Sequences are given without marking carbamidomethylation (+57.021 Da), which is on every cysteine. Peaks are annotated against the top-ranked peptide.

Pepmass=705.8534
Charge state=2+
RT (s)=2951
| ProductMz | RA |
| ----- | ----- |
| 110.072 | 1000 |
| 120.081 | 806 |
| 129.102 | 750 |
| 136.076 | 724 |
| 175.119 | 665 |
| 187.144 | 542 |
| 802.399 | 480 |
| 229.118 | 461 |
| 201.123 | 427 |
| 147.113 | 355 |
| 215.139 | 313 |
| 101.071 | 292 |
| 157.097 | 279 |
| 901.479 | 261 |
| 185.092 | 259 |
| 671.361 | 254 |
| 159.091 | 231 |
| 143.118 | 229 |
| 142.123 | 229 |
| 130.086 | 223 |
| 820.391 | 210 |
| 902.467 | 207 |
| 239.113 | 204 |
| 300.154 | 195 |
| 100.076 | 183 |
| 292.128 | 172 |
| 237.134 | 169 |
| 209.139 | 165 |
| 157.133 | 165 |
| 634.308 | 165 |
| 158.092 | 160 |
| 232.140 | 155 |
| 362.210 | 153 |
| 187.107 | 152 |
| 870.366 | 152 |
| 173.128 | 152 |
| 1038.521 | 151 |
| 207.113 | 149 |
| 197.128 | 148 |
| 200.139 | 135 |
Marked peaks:
- immonium H, 110.072
- a2, 157.097
- y1-NH3, 158.092
- immonium W, 159.091
- y1, 175.119
- b2, 185.092
- y5, 671.361
- y6, 802.399
- y7, 901.479
- y8, 1038.521
Candidate sequences:
#1 SPSTHVMPNWVR [0.99]
Mods: none
Molecular formula: C62H95N19O17S
Share of listed intensity explained: 31%
Bond coverage: 6 of 11
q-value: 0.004
Protein's organism: Homo sapiens
Neutral mass: 1409.692 Da

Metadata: The sample under study is from Homo sapiens. Conditions of this sample: strain: MO3.13 oligodendroglial cell line; material: cells; treatment: untreated control; medium: DMEM high glucose with 10% FBS. The enzyme used for digestion was trypsin. Spectra were acquired by HCD fragmentation; the instrument was Q Exactive.